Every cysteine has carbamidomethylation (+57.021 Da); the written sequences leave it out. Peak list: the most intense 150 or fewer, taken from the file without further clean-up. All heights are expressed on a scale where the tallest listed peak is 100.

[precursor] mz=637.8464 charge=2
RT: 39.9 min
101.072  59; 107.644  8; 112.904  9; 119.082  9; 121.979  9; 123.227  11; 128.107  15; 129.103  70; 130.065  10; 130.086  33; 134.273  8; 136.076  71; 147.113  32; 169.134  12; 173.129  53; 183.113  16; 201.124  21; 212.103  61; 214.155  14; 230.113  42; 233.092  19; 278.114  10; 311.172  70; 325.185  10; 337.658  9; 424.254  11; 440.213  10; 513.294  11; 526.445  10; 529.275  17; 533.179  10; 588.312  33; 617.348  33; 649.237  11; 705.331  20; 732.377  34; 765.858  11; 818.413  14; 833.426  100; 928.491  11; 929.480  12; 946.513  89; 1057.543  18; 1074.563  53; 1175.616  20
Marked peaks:
101.07: imm(Q)
129.10: y1-H2O
130.09: y1-NH3
147.11: y1
173.13: a2
183.11: b2-H2O
201.12: b2
212.10: internal TQ-H2O
230.11: internal TQ
311.17: b3-H2O
424.25: b4-H2O
529.28: y8-NH3^2
588.31: y9^2
617.35: y4
732.38: y5
833.43: y6
928.49: y7-H2O
929.48: y7-NH3
946.51: y7
1057.54: y8-NH3
1074.56: y8
1175.62: y9
Best candidate: VTQLTDRWQK, probability 99%
Elemental formula: C56H91N17O17; Monoisotopic mass: 1273.6779 Da; Precursor mass error: +0.3 ppm; Backbone bonds with an ion: 7 of 9; Protein match: Desmoplakin (Dsp, E9Q557); Protein positions: 872-881; Species: Mus musculus; Order taken from the database: R7-Q9

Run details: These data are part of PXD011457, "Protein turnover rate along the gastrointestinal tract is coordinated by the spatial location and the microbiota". Taxonomy: Mus musculus. The study measures protein turnover and expression of intestinal epithelial cell proteins in mice by in vivo stable isotope labelling over time. Five intestinal segments are compared, and germ-free mice are compared with conventionally raised mice. Epithelial cells were lysed in boiling SDS buffer, digested with LysC by FASP and fractionated by SAX into pH fractions. Mucus samples were prepared by FASP with guanidinium chloride. Analysis was by nanoLC-MS/MS on a Q Exactive. Recorded for this sample: fraction: SAX fraction pH 11. Peptide fragmentation: HCD.